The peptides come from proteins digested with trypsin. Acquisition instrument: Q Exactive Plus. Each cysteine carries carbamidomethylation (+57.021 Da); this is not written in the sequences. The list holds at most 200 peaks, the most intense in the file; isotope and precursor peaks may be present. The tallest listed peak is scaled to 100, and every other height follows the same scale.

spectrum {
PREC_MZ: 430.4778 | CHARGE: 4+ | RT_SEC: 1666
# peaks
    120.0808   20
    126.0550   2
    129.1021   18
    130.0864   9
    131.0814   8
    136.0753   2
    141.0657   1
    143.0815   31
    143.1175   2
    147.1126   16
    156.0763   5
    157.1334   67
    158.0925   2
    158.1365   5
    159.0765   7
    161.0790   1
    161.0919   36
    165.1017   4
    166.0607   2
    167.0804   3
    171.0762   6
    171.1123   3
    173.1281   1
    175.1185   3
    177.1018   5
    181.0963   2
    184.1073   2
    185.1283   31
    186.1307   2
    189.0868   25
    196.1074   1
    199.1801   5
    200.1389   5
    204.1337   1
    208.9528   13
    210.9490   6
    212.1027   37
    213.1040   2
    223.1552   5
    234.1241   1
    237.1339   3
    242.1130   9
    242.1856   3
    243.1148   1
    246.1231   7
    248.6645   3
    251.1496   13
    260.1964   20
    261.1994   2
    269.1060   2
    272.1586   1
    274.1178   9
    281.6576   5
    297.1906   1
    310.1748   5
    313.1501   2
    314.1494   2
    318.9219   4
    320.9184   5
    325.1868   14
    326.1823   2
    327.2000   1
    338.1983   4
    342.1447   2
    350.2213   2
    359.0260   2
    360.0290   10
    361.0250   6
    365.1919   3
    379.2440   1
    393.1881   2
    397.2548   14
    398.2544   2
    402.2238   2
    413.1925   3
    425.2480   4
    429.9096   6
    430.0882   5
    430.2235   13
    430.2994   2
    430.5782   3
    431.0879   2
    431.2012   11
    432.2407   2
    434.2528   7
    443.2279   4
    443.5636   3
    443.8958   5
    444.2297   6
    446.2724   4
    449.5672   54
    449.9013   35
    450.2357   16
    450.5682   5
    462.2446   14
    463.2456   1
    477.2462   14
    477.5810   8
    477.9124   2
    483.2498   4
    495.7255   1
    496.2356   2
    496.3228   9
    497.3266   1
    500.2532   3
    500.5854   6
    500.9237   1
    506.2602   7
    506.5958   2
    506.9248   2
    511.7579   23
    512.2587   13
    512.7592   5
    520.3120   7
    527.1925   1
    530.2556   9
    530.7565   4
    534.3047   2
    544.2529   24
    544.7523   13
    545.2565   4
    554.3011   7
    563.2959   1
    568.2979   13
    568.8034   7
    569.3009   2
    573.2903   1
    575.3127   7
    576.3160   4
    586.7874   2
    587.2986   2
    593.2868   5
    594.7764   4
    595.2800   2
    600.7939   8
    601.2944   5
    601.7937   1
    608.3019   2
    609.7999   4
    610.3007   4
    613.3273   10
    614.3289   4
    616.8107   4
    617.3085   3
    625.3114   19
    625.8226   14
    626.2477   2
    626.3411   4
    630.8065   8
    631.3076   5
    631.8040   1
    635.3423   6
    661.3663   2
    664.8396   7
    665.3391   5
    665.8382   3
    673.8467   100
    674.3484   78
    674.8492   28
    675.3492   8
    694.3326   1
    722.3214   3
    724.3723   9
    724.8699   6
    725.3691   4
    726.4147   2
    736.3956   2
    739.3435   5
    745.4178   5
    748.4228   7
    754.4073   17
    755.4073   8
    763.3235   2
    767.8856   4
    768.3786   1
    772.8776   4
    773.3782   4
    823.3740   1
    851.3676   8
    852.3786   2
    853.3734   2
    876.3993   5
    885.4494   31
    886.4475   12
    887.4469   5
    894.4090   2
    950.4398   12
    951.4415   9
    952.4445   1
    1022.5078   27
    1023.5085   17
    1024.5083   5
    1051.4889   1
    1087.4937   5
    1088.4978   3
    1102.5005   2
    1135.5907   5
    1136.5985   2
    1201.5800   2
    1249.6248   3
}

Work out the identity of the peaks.
147.1126: y1 +K; 260.1964: y2 +L; 397.2548: y3 +H; 496.3228: y4 +V; 248.6645: y4^2; 754.4073: y6 +EE; 885.4494: y7 +M; 443.2279: y7^2; 1022.5078: y8 +H; 511.7579: y8^2; 1135.5907: y9 +I; 568.2979: y9^2; 1249.6248: y10 +N; 673.8467: y11^2 +P; 449.5672: y11^3; 724.3723: y12^2 +T; 767.8856: y13^2 +S; 185.1283: b2 +LA; 272.1586: b3 +S; 483.2498: b9^2; 129.1021: y1-H2O; 130.0864: y1-NH3; 242.1856: y2-H2O; 379.2440: y3-H2O; 736.3956: y6-H2O; 616.8107: y10-NH3^2; 664.8396: y11-H2O^2; 157.1334: a2; 131.0814: int. AS-CO; 141.0657: int. AS-H2O; 159.0765: int. AS; 161.0919: int. ST-CO; 171.0762: int. ST-H2O; 184.1073: int. PN-CO; 189.0868: int. ST; 212.1027: int. PN; 223.1552: int. IH-CO; 237.1339: int. VH; 251.1496: int. IH; 269.1060: int. HM; 313.1501: int. TPN; 325.1868: int. PNI; 365.1919: int. NIH; 462.2446: int. PNIH; 496.2356: int. NIHM; 527.1925: int. HMEE; 593.2868: int. PNIHM; 158.1365: a2 isotope; 186.1307: b2 isotope; 213.1040: int. PN isotope; 261.1994: y2 isotope; 398.2544: y3 isotope; 449.9013: y11^3 isotope; 450.2357: y11^3 2nd isotope; 450.5682: y11^3 3rd isotope; 463.2456: int. PNIH isotope; 497.3266: y4 isotope; 512.2587: y8^2 isotope; 512.7592: y8^2 2nd isotope; 568.8034: y9^2 isotope; 569.3009: y9^2 2nd isotope; 617.3085: y10-NH3^2 isotope; 665.3391: y11-H2O^2 isotope; 665.8382: y11-H2O^2 2nd isotope; 674.3484: y11^2 isotope; 674.8492: y11^2 2nd isotope; 675.3492: y11^2 3rd isotope; 724.8699: y12^2 isotope; 725.3691: y12^2 2nd isotope; 755.4073: y6 isotope; 886.4475: y7 isotope; 887.4469: y7 2nd isotope; 1023.5085: y8 isotope; 1024.5083: y8 2nd isotope; 1136.5985: y9 isotope

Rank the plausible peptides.
LASTPNIHMEEVHLK [99%]